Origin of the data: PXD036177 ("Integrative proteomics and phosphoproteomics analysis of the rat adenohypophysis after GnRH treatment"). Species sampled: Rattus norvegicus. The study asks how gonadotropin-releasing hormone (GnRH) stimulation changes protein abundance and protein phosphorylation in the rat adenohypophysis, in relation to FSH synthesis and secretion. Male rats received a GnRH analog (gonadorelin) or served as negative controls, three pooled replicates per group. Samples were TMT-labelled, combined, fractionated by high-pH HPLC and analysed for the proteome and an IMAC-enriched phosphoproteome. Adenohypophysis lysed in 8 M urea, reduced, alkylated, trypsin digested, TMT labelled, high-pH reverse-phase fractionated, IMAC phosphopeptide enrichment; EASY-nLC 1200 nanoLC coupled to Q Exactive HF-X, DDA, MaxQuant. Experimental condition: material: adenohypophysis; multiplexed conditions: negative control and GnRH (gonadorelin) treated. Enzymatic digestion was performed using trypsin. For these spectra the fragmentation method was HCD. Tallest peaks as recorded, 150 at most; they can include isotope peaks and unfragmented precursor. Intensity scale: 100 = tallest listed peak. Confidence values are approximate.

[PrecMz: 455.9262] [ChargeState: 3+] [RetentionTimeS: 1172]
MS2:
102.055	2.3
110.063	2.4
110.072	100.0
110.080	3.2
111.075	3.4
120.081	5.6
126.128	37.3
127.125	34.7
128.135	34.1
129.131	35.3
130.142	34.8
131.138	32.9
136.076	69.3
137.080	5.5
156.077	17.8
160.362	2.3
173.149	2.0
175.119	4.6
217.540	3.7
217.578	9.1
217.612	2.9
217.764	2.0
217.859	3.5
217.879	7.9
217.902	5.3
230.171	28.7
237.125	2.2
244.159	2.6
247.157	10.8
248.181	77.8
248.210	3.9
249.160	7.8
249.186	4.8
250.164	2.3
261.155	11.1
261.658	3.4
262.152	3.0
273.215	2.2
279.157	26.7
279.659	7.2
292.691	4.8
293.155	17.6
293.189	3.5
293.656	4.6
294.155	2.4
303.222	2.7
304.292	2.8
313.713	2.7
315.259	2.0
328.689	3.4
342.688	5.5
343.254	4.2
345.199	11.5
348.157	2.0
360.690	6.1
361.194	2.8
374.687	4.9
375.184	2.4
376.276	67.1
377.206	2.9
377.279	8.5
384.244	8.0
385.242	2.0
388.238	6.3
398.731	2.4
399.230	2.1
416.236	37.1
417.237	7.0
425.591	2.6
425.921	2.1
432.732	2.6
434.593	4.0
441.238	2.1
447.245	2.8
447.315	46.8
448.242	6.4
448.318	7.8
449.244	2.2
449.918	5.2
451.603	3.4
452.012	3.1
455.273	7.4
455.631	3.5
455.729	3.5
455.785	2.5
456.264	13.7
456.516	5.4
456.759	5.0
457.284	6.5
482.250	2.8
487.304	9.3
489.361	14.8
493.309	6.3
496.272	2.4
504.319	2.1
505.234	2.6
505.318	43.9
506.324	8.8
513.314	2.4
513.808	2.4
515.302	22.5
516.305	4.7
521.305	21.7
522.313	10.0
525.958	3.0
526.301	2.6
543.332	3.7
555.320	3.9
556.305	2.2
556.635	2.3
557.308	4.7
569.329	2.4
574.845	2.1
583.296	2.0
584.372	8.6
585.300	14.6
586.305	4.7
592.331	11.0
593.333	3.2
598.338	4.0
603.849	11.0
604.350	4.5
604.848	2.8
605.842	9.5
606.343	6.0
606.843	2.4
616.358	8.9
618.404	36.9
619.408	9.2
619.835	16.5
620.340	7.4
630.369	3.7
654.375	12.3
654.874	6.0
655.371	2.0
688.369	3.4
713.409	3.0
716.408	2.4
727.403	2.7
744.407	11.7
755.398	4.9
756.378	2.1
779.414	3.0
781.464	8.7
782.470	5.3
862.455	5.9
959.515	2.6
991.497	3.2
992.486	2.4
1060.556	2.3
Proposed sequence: [TMT6plex]-M[Oxidation]AHYLEK[TMT6plex] - 0.99
Mods: a TMT 6/10/11-plex tag on the N-terminus, oxidation on M1 and a TMT 6/10/11-plex tag on K7
Molecular formula: C56[13C]8H102N12[15N]2O16S
Matched intensity: 50%
Bond coverage: 6 of 6
From protein: Carnitine O-acetyltransferase (Crat, Q704S8)
Residues: 603-609
Taxon: Rattus norvegicus
Precursor neutral mass: 1364.757 Da
Order taken from the database: none
Annotation: y1 = 376.276 | y2 = 505.318 | y3 = 618.404 | y4 = 781.464 | b1 = 377.206 | b2 = 448.242 | b3 = 585.300 | b3^2+ = 293.155 | b4^2+ = 374.687 | y2-18 = 487.304 | y2-18^2+ = 244.159 | b2-64 = 384.244 | b3-64 = 521.305 | a3 = 557.308 | precursor-64^3+ = 434.593 | precursor-18^3+ = 449.918 | imm(E) = 102.055 | imm(H) = 110.072 | imm(Y) = 136.076 | cleaved tag = 230.171 | reporter = 126.128 | reporter = 127.125 | reporter = 128.135 | reporter = 129.131 | reporter = 130.142 | reporter = 131.138 | imm(H) M+1 = 111.075 | imm(Y) M+1 = 137.080 | b3^2+ M+1 = 293.656 | b3^2+ M+2 = 294.155 | y1 M+1 = 377.279 | b2 M+1 = 449.244 | y2 M+1 = 506.324 | b3 M+1 = 586.305 | y3 M+1 = 619.408 | y4 M+1 = 782.470